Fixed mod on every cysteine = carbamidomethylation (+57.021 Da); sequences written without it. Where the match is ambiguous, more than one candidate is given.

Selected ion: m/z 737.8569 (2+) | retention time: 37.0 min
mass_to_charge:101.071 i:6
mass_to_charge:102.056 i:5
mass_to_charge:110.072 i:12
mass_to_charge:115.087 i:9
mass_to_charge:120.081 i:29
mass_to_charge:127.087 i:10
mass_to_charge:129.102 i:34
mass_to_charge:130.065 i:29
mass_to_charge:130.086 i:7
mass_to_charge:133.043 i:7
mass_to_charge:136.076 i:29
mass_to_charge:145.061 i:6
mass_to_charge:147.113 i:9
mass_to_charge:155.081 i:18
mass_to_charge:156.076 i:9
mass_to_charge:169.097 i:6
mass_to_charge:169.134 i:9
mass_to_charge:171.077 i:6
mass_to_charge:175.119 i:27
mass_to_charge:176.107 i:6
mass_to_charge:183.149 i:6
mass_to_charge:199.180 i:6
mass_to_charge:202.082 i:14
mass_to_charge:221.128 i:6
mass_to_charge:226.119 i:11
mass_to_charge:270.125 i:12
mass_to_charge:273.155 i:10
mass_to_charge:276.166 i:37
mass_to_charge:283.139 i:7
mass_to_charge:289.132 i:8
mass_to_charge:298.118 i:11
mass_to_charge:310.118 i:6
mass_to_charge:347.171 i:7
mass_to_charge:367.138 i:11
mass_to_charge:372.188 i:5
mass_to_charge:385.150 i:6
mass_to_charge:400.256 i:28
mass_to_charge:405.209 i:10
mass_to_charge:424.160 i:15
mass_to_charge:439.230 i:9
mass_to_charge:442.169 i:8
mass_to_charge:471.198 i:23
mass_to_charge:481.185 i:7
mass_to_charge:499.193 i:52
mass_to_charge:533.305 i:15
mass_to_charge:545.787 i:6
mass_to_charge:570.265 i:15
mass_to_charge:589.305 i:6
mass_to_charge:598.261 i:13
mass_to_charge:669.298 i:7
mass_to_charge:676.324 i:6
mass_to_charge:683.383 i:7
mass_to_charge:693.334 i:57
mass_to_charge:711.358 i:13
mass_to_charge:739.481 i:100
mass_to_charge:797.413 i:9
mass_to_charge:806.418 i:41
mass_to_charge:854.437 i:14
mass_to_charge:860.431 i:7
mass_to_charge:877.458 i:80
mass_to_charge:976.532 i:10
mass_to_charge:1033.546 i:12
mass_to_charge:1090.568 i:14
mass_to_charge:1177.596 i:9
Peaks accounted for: y1 = 175.119 | y2 = 276.166 | y3 = 405.209 | y4 = 533.305 | y5 = 693.334 | y6 = 806.418 | y7 = 877.458 | y7++ = 439.230 | y8 = 976.532 | y9 = 1033.546 | y10 = 1090.568 | y10++ = 545.787 | y11 = 1177.596 | y11++ = 589.305 | b2 = 298.118 | b3 = 385.150 | b4 = 442.169 | b5 = 499.193 | b6 = 598.261 | b7 = 669.298 | y7-NH3 = 860.431 | b3-H2O = 367.138 | b4-H2O = 424.160 | b5-H2O = 481.185 | a2 = 270.125 | a5 = 471.198 | a6 = 570.265 | internal SG = 145.061 | internal SGG = 202.082 | internal CK = 289.132 | imm(Q) = 101.071 | imm(E) = 102.056 | imm(C(cam)) = 133.043
Best match: (pyro)-QWSGGVAICKETR
Conf.: firm, 99%
PTMs: cyclisation to pyroglutamate on the N-terminus | Share of listed intensity explained: 55% | Backbone bonds with an ion: 11 of 12 | Measured neutral mass: 1473.699 Da

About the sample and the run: The sample analysed here came from Homo sapiens. Recorded for this sample: strain: normal human dermal fibroblasts (primary); material: cell culture supernatant (secreted proteins); treatment: untreated control; method: label-free DDA, Q Exactive. Enzymatic digestion was performed using trypsin. Method used for fragmentation: HCD.